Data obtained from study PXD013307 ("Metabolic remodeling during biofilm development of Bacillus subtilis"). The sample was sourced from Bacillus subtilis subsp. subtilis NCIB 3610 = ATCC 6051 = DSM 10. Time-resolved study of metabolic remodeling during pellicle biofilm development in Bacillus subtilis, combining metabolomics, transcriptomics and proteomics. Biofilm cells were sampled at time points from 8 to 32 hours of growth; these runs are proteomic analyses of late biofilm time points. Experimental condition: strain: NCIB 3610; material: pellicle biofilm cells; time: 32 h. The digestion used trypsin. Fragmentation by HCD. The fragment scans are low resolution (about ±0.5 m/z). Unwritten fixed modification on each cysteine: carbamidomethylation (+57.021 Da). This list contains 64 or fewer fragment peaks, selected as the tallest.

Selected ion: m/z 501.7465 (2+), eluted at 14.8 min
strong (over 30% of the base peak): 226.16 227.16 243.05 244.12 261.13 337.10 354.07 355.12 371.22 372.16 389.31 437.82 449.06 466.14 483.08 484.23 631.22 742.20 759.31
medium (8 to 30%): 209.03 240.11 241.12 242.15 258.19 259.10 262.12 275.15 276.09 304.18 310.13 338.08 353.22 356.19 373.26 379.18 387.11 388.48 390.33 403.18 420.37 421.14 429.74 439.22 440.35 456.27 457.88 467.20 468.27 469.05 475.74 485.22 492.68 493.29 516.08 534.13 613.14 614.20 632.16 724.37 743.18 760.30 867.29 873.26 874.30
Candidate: ENQELQNK (0.99)
Mods: none
Chemical formula: C40H67N13O17
Monoisotopic mass: 1001.4778 Da
Error: +0.7 ppm
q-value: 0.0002
Source protein: Prespore-specific transcriptional regulator RsfA (rsfA, P39650)
Position in protein: 190-197
Measured neutral mass: 1001.478 Da
Residues whose order the peaks leave open: E4-L5, N7-K8
Fragment ions: 371.22 is y3-H2O+, 354.07 is b3-H2O+, 261.13 is y2+, 389.31 is y3+, 631.22 is y5+, 244.12 is b2+, 759.31 is y6+, 243.05 is y2-H2O+, 742.20 is b6+, 632.16 is y5+ M+1, 724.37 is b6-H2O+, 492.68 is precursor-H2O++, 760.30 is y6+ M+1, 743.18 is b6+ M+1, 873.26 is y7+, 390.33 is y3+ M+1